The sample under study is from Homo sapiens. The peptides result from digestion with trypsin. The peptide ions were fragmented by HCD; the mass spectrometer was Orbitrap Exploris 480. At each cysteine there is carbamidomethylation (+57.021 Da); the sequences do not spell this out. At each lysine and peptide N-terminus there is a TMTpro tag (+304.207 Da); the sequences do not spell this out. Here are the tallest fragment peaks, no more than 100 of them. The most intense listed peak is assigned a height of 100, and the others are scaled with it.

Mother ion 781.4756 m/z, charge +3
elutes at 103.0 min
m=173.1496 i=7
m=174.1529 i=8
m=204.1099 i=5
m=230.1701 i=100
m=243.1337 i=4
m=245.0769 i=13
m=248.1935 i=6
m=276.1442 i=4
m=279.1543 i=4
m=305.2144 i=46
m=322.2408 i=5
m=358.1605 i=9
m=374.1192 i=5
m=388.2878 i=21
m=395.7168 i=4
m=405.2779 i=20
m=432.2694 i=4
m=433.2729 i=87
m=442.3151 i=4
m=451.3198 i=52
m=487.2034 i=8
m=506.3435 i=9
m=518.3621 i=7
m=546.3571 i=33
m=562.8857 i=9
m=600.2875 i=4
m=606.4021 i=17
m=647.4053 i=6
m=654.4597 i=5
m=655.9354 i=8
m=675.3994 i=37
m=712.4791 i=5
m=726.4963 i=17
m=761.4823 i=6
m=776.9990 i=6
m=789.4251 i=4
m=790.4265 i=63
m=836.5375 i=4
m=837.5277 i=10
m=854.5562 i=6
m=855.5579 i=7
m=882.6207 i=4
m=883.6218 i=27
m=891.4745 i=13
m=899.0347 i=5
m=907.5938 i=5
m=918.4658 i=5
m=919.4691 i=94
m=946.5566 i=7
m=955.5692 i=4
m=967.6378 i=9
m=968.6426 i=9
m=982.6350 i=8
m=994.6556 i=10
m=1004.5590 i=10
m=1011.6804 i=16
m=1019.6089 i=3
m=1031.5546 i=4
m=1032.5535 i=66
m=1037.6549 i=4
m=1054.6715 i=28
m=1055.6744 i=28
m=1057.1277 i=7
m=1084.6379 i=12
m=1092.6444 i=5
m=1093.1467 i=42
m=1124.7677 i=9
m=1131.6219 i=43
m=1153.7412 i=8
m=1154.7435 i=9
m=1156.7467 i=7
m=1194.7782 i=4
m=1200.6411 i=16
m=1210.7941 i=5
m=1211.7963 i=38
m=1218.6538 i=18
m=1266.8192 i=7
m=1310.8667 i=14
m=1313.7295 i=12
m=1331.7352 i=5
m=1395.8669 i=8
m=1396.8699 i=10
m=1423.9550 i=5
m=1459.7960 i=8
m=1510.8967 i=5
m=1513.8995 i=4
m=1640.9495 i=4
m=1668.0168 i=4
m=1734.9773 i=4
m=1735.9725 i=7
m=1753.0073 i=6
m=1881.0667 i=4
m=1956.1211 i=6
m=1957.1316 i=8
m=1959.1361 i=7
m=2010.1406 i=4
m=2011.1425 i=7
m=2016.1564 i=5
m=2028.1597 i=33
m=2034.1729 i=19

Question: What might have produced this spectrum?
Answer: QLEDELVSLQKK
Conf.: secure

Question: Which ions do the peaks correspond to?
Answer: {"y1": 451.3198, "y2": 883.6218, "y2++": 442.3151, "y3": 1011.6804, "y3++": 506.3435, "y4": 1124.7677, "y4++": 562.8857, "y5": 1211.7963, "y5++": 606.4021, "y6": 1310.8667, "y6++": 655.9354, "y7": 1423.9550, "y7++": 712.4791, "y8++": 776.9990, "y9": 1668.0168, "y10++": 899.0347, "y11++": 955.5692, "b1": 433.2729, "b2": 546.3571, "b3": 675.3994, "b4": 790.4265, "b5": 919.4691, "b6": 1032.5535, "b7": 1131.6219, "b8": 1218.6538, "b9": 1331.7352, "b10": 1459.7960, "b11++": 946.5566, "y3-NH3": 994.6556, "y5-NH3": 1194.7782, "b8-H2O": 1200.6411, "b9-H2O": 1313.7295, "a1": 405.2779, "a2": 518.3621, "a3": 647.4053, "a5": 891.4745, "a6": 1004.5590, "LE internal": 243.1337, "ED internal": 245.0769, "LED internal": 358.1605, "EDE internal": 374.1192, "LEDE internal": 487.2034, "SLQK internal": 761.4823, "tag ion": 305.2144}

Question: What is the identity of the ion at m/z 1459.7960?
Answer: The ion at m/z 1459.7960 is b10, corresponding to the first 10 residues (QLEDELVSLQ), charge 1+.